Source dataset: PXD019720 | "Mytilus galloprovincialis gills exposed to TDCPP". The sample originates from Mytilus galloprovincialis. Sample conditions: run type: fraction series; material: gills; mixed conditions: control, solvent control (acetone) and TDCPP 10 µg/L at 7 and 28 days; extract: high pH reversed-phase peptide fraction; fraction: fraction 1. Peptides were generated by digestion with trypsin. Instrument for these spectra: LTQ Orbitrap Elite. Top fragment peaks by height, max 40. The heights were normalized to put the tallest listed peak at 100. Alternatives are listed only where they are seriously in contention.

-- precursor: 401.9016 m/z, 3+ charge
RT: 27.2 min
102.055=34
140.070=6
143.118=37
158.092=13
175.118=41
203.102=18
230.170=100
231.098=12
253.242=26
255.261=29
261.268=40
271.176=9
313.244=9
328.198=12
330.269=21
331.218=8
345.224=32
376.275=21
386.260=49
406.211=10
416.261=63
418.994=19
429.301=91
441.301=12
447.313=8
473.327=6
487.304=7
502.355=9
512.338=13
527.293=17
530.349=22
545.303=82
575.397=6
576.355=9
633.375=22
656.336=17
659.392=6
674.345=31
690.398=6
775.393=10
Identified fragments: {"175.118": "y1", "345.224": "y3", "416.261": "y4", "545.303": "y5", "674.345": "y6", "775.393": "y7", "429.301": "b2", "530.349": "b3", "659.392": "b4", "158.092": "y1-NH3", "271.176": "y2-NH3", "328.198": "y3-NH3", "527.293": "y5-H2O", "656.336": "y6-H2O", "512.338": "b3-H2O", "502.355": "a3", "203.102": "int(TE-CO)", "231.098": "int(TE)", "102.055": "immonium E", "230.170": "tag ion"}
Likeliest peptide: AK(tmt)TEEAGLR (99%)
Chemical formula: C48[13C]4H91N14[15N]O17 | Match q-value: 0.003 | From protein: Rootletin (MGAL_10B030738, A0A8B6DTX0) | Protein positions: 766-774 | Organism: Mytilus galloprovincialis | Observed mass: 1202.683 Da